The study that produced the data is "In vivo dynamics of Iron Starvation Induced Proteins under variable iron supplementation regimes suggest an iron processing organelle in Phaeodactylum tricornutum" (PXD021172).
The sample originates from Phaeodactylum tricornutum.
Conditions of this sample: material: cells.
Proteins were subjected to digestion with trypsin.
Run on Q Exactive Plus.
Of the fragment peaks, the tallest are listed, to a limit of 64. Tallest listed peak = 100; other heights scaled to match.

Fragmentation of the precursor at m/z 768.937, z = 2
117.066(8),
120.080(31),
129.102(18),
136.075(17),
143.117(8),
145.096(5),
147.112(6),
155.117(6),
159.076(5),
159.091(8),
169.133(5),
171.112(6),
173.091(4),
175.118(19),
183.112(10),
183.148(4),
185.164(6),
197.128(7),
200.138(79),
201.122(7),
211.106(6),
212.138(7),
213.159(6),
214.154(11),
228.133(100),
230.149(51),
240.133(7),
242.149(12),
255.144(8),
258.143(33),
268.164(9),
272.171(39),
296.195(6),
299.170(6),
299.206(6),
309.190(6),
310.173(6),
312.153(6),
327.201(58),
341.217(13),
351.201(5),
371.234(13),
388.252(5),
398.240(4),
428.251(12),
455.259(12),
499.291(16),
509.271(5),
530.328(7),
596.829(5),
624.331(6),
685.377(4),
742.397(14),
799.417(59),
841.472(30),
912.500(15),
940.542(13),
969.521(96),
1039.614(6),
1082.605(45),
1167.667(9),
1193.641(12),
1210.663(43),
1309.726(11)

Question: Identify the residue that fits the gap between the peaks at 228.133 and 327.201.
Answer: The peaks are 99.068 apart, matching valine (V) with residue mass 99.068.

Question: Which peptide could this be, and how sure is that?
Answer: NLVQIGIGGWQVPR
Reliability: confident, 99%

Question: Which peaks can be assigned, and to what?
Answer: 143.117 is int IG-CO, 159.091 is imm. W, 169.133 is int VP-CO, 171.112 is int IG, 175.118 is y1, 185.164 is int LV-CO, 197.128 is int VP, 200.138 is a2, 211.106 is b2-NH3, 213.159 is int LV, 214.154 is int QI-CO, 228.133 is b2, 242.149 is int QI, 255.144 is y2-NH3, 272.171 is y2, 299.170 is int QIG, 299.206 is a3, 309.190 is b3-H2O, 310.173 is b3-NH3, 327.201 is b3, 341.217 is int LVQ, 371.234 is y3, 398.240 is int VQIG, 455.259 is b4, 685.377 is y5, 742.397 is y6, 799.417 is y7, 912.500 is y8, 969.521 is y9, 1082.605 is y10, 1193.641 is y11-NH3, 1210.663 is y11, 1309.726 is y12

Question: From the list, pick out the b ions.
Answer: b2, b3 and b4.

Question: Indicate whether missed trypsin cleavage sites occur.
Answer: No missed sites.

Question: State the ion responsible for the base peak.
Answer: Ion: b2. m/z: 228.133. Corresponds to the first 2 residues (NL), charge 1+.

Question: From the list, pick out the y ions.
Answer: y1, y2, y3, y5, y6, y7, y8, y9, y10, y11 and y12.